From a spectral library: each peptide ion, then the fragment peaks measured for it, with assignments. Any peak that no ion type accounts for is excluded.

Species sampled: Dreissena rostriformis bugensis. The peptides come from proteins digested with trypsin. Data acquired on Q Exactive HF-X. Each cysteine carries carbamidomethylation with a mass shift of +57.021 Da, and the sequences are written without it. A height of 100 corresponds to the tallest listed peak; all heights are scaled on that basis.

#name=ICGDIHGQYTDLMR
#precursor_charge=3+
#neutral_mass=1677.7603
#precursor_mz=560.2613
#mz,height,assignment
101.07,12,Imm-Q
104.05,13,Imm-M
110.07,76,Imm-H
133.04,11,Imm-C(cam)
136.08,32,Imm-Y
175.12,37,y1
274.12,11,b2
333.09,42,int. CGD
419.24,35,y3
635.32,18,y5
703.33,16,y12(2+)
774.83,12,y13-NH3(2+)
783.34,28,y13(2+)
798.38,22,y6
908.43,20,y7-H2O
926.44,13,y7
983.46,100,y8
1120.52,29,y9
ID confidence: 99%

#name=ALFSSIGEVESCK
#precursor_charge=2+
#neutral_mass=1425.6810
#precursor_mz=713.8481
#mz,height,assignment
102.06,7,Imm-E
120.08,100,Imm-F
129.10,39,y1-H2O
130.09,9,y1-NH3
143.12,8,int. IG-CO
147.11,18,y1
157.13,50,a2
171.11,7,int. IG
173.13,13,int. SI-CO
185.13,39,b2
201.12,16,int. SI
235.11,7,int. FS
240.14,8,int. SIG-H2O
258.14,8,int. SIG
307.14,16,y2
332.20,8,b3
394.18,35,y3
523.22,22,y4
622.29,22,y5
751.33,12,y6
808.35,79,y7
921.44,24,y8
1008.46,25,y9
1095.50,35,y10
1242.57,17,y11
ID confidence: 99%

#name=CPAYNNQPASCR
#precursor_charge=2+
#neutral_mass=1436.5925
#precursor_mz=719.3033
#mz,height,assignment
133.04,14,a1
136.08,15,Imm-Y
141.10,5,int. PA-CO
169.10,10,int. PA
175.12,8,y1
230.10,10,a2
258.09,15,b2
311.12,5,b3-H2O
329.13,94,b3
332.16,5,int. PAY
335.15,6,y2
422.18,12,y3
464.20,11,a4
492.19,11,b4
493.22,5,y4
573.25,9,y5-NH3
590.27,100,y5
606.24,5,b5
639.29,16,y11(2+)
688.30,5,int. PAYNNQ
701.31,7,y6-NH3
703.25,6,b6-NH3
710.30,17,precursor-H2O(2+)
815.34,6,y7-NH3
831.31,6,b7-NH3
832.37,32,y7
929.39,13,y8-NH3
946.41,72,y8
1092.45,7,y9-NH3
1109.48,55,y9
1180.52,35,y10
ID confidence: 99%

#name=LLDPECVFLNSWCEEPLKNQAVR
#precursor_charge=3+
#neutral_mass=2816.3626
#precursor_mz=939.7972
#mz,height,assignment
120.08,24,Imm-F
175.12,50,y1
185.09,26,int. DP-CO
199.11,28,int. PE-CO
199.18,90,a2
213.09,21,int. DP
227.10,38,int. PE
227.18,51,b2
342.13,22,int. DPE
342.20,29,b3
387.13,58,int. PEC
463.28,19,y8(2+)
486.20,25,int. PECV
587.33,36,y5
715.42,19,y6
808.89,25,y13(2+)
809.40,27,b7-H2O
826.07,32,y20(3+)
865.92,56,y14(2+)
922.46,51,y15(2+)
925.56,100,y8
995.99,83,y16(2+)
1045.52,34,y17(2+)
1046.03,48,y17(2+) isotope
1054.60,23,y9
1125.56,34,y18(2+)
1183.63,27,y10
1238.60,40,y20(2+)
1343.68,35,y11
ID confidence: 99%